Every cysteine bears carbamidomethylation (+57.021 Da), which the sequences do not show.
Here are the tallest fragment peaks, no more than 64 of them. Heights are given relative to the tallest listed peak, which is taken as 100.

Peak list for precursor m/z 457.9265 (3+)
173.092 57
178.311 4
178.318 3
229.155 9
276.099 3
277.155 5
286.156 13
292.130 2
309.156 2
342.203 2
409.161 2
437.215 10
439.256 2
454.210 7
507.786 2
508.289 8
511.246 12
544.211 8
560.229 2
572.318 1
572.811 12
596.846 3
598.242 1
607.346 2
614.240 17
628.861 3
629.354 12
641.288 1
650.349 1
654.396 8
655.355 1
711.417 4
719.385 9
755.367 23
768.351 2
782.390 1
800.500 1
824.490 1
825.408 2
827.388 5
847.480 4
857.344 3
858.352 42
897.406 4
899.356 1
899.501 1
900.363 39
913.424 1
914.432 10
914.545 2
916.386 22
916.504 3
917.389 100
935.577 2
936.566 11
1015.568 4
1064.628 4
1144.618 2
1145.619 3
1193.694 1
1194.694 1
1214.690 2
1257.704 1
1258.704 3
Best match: YQQKPGKAPELL
Chance of being right: 99%
Alternatives: none
Formula: C63H102N16O18; Calculated mass: 1370.7558 Da; Precursor error: +1.4 ppm; Matched intensity: 19%; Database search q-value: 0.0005; Source protein: Immunoglobulin kappa variable 1D-8 (IGKV1D-8, A0A087WSZ0); Taxon: Homo sapiens
Peak labels:
173.092 57 unknown
178.311 4 unknown
178.318 3 unknown
229.155 9 unknown
276.099 3 unknown
277.155 5 unknown
286.156 13 unknown
292.130 2 b2
309.156 2 c2
342.203 2 unknown
409.161 2 unknown
437.215 10 c3
439.256 2 unknown
454.210 7 unknown
507.786 2 unknown
508.289 8 c9++
511.246 12 unknown
544.211 8 unknown
560.229 2 unknown
572.318 1 unknown
572.811 12 c10++
596.846 3 z11++
598.242 1 unknown
607.346 2 unknown
614.240 17 unknown
628.861 3 unknown
629.354 12 c11++
641.288 1 unknown
650.349 1 unknown
654.396 8 z6
655.355 1 unknown
711.417 4 z7
719.385 9 c6
755.367 23 unknown
768.351 2 unknown
782.390 1 unknown
800.500 1 unknown
824.490 1 y8
825.408 2 unknown
827.388 5 unknown
847.480 4 c7
857.344 3 unknown
858.352 42 unknown
897.406 4 unknown
899.356 1 unknown
899.501 1 unknown
900.363 39 unknown
913.424 1 unknown
914.432 10 unknown
914.545 2 unknown
916.386 22 unknown
916.504 3 unknown
917.389 100 unknown
935.577 2 unknown
936.566 11 z9
1015.568 4 c9
1064.628 4 z10
1144.618 2 c10
1145.619 3 unknown
1193.694 1 z11+H
1194.694 1 z11+H 13C
1214.690 2 unknown
1257.704 1 c11
1258.704 3 unknown

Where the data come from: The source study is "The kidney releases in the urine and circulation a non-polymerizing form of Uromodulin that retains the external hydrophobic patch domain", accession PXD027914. The sample originates from Homo sapiens. Recorded for this sample: method: Orbitrap Fusion Lumos, chymotrypsin digest, EThcD. The proteins were cleaved with chymotrypsin. Fragmentation method: EThcD.